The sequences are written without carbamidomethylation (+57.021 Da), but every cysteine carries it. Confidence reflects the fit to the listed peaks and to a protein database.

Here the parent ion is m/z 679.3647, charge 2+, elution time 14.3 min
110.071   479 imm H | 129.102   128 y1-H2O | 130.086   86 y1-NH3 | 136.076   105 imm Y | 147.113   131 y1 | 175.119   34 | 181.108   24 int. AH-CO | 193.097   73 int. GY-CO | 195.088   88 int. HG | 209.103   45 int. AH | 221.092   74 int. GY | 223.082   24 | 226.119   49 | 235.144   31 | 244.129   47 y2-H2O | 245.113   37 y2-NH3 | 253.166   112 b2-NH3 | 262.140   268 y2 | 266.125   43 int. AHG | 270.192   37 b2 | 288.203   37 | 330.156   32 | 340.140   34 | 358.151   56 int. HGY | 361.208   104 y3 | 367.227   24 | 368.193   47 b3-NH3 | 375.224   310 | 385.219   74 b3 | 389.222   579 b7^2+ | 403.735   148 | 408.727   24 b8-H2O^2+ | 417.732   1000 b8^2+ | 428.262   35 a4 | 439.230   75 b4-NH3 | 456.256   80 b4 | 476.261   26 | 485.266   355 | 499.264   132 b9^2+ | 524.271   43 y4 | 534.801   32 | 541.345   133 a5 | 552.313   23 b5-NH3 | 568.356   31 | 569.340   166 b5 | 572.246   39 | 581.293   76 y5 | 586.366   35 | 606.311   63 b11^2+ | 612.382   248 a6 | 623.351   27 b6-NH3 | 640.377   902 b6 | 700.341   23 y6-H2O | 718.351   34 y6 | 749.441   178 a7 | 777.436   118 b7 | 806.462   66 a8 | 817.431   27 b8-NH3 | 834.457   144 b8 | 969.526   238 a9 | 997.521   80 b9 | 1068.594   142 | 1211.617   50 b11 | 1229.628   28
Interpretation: IRDAIAHGYVDK (almost certain, 99%)
Calculated monoisotopic mass: 1356.7150 Da
Error: -0.1 ppm
Measured neutral mass: 1356.715 Da
Stretches of unproven order: I1-R2

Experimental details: This one is from Scylla paramamosain. Digested with trypsin. Mass spectrometer Orbitrap Fusion Lumos, fragmentation HCD.